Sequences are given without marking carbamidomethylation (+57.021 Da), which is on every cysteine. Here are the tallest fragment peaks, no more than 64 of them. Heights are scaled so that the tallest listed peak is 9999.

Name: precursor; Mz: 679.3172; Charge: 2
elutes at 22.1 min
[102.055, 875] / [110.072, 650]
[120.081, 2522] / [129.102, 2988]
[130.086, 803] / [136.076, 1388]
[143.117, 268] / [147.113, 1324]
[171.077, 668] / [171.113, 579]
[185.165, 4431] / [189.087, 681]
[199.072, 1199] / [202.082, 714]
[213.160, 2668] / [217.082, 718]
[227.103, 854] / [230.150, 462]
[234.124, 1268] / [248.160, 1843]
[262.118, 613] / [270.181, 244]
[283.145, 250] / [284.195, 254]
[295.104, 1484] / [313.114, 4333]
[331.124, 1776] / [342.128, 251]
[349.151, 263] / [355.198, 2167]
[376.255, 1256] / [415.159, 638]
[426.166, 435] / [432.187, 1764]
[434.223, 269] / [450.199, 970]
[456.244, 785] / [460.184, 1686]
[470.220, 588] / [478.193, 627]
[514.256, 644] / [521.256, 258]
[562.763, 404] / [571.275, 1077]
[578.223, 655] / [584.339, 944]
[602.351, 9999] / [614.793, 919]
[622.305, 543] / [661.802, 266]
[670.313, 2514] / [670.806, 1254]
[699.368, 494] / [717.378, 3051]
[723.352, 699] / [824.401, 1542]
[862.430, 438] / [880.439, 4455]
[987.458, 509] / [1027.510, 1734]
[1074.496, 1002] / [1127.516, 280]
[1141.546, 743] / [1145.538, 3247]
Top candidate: ESNFYDPEKTK
Conf.: 99%
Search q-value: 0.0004
Measured neutral mass: 1356.620 Da
Ion assignments:
a1	102.06
Imm-F	120.08
y1-H2O	129.10
y1-NH3	130.09
Imm-Y	136.08
y1	147.11
a2	189.09
b2-H2O	199.07
internal SN	202.08
b2	217.08
internal PE	227.10
y2-H2O	230.15
internal NF-CO	234.12
y2	248.16
internal NF	262.12
b3-H2O	313.11
b3	331.12
internal DPE	342.13
internal SNF	349.15
internal PEK	355.20
y3	376.26
internal FYD	426.17
a4	450.20
internal PEKT	456.24
b4-H2O	460.18
b4	478.19
y8 2+	514.26
y9-NH3 2+	562.76
y9 2+	571.28
y5-H2O	584.34
y5	602.35
y10 2+	614.79
parent-H2O 2+	670.31
parent-NH3 2+	670.81
y6-H2O	699.37
y6	717.38
y7-H2O	862.43
y7	880.44
y8	1027.51
y9	1141.55

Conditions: Peptides were produced with trypsin as the protease. The instrument was Q Exactive HF.